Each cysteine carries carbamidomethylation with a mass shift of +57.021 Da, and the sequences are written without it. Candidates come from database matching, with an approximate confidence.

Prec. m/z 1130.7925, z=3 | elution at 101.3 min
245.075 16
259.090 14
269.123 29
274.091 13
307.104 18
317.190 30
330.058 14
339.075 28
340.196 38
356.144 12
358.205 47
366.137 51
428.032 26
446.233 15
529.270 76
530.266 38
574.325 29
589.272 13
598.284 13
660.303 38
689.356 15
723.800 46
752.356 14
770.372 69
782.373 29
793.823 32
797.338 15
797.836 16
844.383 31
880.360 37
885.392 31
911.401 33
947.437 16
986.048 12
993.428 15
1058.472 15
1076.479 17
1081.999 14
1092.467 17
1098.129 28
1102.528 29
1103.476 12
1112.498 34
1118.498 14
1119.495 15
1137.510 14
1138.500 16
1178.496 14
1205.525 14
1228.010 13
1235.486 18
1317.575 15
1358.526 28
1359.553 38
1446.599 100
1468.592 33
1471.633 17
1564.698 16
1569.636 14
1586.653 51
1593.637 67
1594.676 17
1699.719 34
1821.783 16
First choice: KGATPAEDDEDNDIDLFGS[Phospho]DEEEEDKEAAR (confidence 99%)
Precursor mass error: -0.7 ppm | Matched intensity: 52% | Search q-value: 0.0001
Peaks accounted for: y13-H3PO4 = 1446.599, b8 = 770.372, y14-H3PO4 = 1593.637, b15 = 1586.653, b4 = 358.205, y13-H3PO4²⁺ = 723.800, b4-H2O = 340.196, b16 = 1699.719, y16-H3PO4²⁺ = 911.401, b15²⁺ = 793.823, b9 = 885.392, y3 = 317.190, y5 = 574.325, precursor-H3PO4³⁺ = 1098.129, b13 = 1358.526, b14 = 1471.633, y9 = 1076.479, y14-H3PO4²⁺ M+1 = 797.836, y8 = 947.437, y16-H3PO4 = 1821.783, int ED = 245.075, y14-H3PO4²⁺ = 797.338, y4 = 446.233, y9-H2O = 1058.472, y6 = 689.356, b15-NH3 = 1569.636, y10 = 1205.525, b8-H2O = 752.356, int EE = 259.090

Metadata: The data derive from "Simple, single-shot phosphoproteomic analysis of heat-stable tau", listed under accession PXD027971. Species listed for the study: Macaca mulatta and Rattus norvegicus. Cleavage enzyme: trypsin. Instrument | Q Exactive.